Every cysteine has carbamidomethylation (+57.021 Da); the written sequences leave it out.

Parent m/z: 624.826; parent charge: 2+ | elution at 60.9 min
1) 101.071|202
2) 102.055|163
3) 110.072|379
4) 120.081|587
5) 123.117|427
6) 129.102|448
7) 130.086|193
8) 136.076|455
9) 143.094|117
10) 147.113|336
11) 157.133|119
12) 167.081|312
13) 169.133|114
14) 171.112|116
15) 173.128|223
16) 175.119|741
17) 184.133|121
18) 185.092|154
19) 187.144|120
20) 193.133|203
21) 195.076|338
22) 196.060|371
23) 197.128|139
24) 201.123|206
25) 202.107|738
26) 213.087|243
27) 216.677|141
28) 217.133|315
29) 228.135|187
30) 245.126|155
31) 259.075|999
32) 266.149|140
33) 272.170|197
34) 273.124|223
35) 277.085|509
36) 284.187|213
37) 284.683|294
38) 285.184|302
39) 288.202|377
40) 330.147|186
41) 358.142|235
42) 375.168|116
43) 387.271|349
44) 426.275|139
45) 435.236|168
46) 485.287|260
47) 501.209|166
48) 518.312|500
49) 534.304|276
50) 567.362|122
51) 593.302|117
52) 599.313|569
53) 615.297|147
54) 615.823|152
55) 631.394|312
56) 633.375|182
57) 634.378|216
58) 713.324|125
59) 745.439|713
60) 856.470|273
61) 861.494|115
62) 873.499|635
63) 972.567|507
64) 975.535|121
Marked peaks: 259.075 b2-H2O+; 175.119 y1+; 745.439 y6+; 873.499 y7+; 277.085 b2+; 972.567 y8+; 518.312 y4+; 288.202 y2+; 387.271 y3+; 631.394 y5+; 856.470 y7-NH3+; 213.087 b2-CH4SO+; 358.142 b3-H2O+; 101.071 imm(Q); 102.055 a1+; 615.823 prec-H2O++; 713.324 b6-H2O+; 375.168 internal M[Oxidation]VQ
Likeliest peptide: EM[Oxidation]VQNLMVLR - 99%
Formula: C52H93N15O16S2
Theoretical neutral mass: 1247.6366 Da
Explained intensity: 39%
Bonds covered: 8 of 9
Neutral mass: 1247.637 Da

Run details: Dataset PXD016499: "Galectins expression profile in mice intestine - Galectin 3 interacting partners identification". The specimen is from Mus musculus. Recorded for this sample: strain: C57BL/6; material: jejunum enterocytes. Peptides were produced with trypsin as the protease. Fragmentation type: HCD.